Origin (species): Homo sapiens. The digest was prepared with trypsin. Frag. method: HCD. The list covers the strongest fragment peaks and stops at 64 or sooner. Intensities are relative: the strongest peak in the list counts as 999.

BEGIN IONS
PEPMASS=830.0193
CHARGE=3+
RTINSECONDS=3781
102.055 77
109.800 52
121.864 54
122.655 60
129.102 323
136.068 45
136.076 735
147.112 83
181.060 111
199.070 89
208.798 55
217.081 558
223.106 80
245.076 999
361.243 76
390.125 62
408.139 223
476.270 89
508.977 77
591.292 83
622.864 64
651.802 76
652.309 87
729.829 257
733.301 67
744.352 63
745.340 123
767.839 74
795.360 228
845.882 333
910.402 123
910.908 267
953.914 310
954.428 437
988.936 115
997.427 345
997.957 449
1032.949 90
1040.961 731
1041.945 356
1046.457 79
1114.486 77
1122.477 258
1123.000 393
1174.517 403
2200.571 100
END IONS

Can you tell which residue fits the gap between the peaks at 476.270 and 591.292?
The spacing comes out at 115.022. That corresponds to aspartate (D), residue mass 115.027.

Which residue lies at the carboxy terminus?
Lysine (K).

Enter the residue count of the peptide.
Peptide length = 22 residues.

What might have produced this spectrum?
1. DEYSSSETTGEKPEQNDDDTIK | very high

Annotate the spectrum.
[(102.06, "Imm-E"), (129.10, "y1-H2O"), (136.08, "Imm-Y"), (147.11, "y1"), (217.08, "a2"), (245.08, "b2"), (361.24, "y3"), (390.13, "b3-H2O"), (408.14, "b3"), (476.27, "y4"), (591.29, "y5"), (651.80, "y11++"), (652.31, "y11++ 13C"), (795.36, "y14++"), (845.88, "y15++"), (910.40, "y16++"), (910.91, "y16++ 13C"), (953.91, "y17++"), (988.94, "y18-NH3++"), (997.43, "y18++"), (1040.96, "y19++"), (1122.48, "y20++"), (1174.52, "y10")]

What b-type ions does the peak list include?
b2 and b3.

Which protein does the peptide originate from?
Biorientation of chromosomes in cell division protein 1-like 1 (BOD1L1, Q8NFC6), residues 2840 to 2861.